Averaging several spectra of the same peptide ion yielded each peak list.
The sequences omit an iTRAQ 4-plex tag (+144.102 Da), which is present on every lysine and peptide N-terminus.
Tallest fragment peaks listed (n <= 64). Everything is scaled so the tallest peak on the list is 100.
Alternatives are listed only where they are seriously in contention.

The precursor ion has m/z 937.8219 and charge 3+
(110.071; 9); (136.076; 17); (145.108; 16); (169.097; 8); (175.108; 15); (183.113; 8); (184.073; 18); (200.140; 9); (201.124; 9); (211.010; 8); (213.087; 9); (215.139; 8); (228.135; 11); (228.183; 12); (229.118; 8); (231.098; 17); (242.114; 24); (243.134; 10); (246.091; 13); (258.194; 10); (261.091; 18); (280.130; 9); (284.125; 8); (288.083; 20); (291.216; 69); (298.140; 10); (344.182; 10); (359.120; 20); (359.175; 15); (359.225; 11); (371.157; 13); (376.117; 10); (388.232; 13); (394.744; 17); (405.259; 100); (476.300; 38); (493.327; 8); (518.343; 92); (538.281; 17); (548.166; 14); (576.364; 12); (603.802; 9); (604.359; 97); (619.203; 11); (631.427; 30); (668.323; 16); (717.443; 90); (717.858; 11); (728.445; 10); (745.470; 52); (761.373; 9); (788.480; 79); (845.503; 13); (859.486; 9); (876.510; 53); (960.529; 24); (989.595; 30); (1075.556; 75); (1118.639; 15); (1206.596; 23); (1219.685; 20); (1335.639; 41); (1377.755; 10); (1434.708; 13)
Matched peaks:
- 145.108: tag ion
- 200.140: int NI-CO
- 201.124: int EV-CO
- 213.087: int TE-H2O
- 215.139: int EL-CO
- 228.135: int NI
- 229.118: int EV
- 231.098: int TE
- 243.134: int EL
- 246.091: int MN
- 258.194: b1
- 261.091: int ME
- 288.083: int GDD
- 291.216: y1
- 344.182: int TEL
- 359.120: int AGDD
- 359.175: int LMN
- 376.117: int DME
- 388.232: y2-NH3
- 405.259: b2
- 476.300: b3
- 518.343: y3
- 576.364: a4
- 604.359: b4
- 631.427: y4
- 717.443: b5
- 728.445: y5-NH3
- 745.470: y5
- 788.480: b6
- 845.503: b7
- 859.486: y6-NH3
- 876.510: y6
- 960.529: b8
- 989.595: y7
- 1075.556: b9
- 1118.639: y8
- 1206.596: b10
- 1219.685: y9
- 1335.639: b11
- 1377.755: y11
- 1434.708: b12
Rank 1: LFAQLAGDDMEVSATELMNILNK
Conf.: confident
Runners-up: nothing close
Molecular formula: C117[13C]6H203N29[15N]2O39S2; Residues the ladder does not order: S13-A14, L21-N22

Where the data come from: Sample from Plasmodium falciparum. Frag. method: HCD.